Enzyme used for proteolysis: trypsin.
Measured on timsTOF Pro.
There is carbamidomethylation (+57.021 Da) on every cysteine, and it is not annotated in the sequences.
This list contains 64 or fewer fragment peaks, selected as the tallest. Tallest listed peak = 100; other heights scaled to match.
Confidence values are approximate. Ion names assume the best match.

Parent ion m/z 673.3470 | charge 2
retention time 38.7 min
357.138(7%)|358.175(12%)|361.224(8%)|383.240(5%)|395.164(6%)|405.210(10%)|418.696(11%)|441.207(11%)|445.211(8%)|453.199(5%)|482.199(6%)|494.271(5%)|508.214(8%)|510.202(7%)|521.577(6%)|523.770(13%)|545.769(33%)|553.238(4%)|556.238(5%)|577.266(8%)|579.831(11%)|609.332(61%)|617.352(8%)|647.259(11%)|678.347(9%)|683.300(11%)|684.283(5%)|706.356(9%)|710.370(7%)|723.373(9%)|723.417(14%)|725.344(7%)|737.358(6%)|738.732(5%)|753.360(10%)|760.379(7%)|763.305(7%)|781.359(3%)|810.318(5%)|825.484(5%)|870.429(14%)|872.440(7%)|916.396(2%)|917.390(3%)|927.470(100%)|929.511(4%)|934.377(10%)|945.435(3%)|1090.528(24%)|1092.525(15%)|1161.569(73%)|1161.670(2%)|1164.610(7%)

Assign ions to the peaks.
y(3) +HVK (383.240), y(5) +PE (609.332), y(6) +N (723.373), y(8) +GF (927.470), y(9) +Y (1090.528), y(9)++ (545.769), y(10) +A (1161.569), b(7) (737.358), y(4)-H2O (494.271), y(6)-NH3 (706.356), b(9)-H2O (945.435), internal LAYG (405.210), internal YGFN (482.199)

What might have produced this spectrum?
ALAYGFNPEHVK, high

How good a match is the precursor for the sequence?
Using the theoretical m/z of 673.3486, one obtains an error of -2.4 ppm.

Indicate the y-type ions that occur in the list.
y3, y5, y6, y8, y9 and y10.

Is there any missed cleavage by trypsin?
None present.

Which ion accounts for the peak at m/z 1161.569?
Assignment for m/z 1161.569: y(10), i.e. the last 10 residues (AYGFNPEHVK), charge 1+.